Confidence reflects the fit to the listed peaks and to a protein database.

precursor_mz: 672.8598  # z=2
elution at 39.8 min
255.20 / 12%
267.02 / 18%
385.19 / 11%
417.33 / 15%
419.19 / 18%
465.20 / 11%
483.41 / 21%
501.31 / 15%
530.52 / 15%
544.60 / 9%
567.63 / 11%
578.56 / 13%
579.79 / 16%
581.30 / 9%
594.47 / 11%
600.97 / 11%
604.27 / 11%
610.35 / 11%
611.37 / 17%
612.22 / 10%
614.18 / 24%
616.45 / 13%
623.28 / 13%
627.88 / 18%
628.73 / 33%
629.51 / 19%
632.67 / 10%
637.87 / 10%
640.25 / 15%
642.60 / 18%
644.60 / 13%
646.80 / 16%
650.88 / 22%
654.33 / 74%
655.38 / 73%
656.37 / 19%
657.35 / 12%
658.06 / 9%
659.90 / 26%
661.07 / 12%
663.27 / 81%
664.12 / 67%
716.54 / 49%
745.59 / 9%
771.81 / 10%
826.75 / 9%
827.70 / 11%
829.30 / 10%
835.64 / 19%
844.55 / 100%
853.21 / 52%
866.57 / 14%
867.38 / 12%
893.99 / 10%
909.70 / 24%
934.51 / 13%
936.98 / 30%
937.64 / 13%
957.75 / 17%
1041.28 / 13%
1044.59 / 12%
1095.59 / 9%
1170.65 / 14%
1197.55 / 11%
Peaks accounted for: 417.33 is y3 +LER | 530.52 is y4 +L | 716.54 is y6 +GE | 844.55 is y7 +Q | 957.75 is y8 +I | 1044.59 is y9 +S | 501.31 is b5 | 1170.65 is b11 | 483.41 is b5-H2O | 611.37 is b6-H2O
Candidate: VSNSIQGELLER - 0.99
Modified residues: none | Molecular formula: C56H97N17O21 | Mass error: +0.4 ppm | Matched intensity: 21% | Cleavages seen: 7 of 11 | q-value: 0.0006 | From protein: ARM-like helical domain-containing protein (TB927.1.1670, Q4GZ52) | Protein's organism: Trypanosoma brucei | Precursor neutral mass: 1343.705 Da

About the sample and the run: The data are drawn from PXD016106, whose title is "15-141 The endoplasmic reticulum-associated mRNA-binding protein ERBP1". Derived from Trypanosoma brucei. The study characterises the Trypanosoma brucei ER-associated mRNA-binding protein ERBP1. Proteins co-purifying with TAP-tagged ERBP1 from bloodstream-form cells were identified by LC-MS in three independent experiments, with TAP-GFP cell lines as control. Recorded for this sample: material: bloodstream-form cells, affinity-purified protein complexes; extract: tandem affinity purification eluate. The protease here was trypsin. Acquisition details: instrument LTQ Orbitrap, fragmentation CID. Fragments were measured at unit resolution, so match them within 0.5 m/z.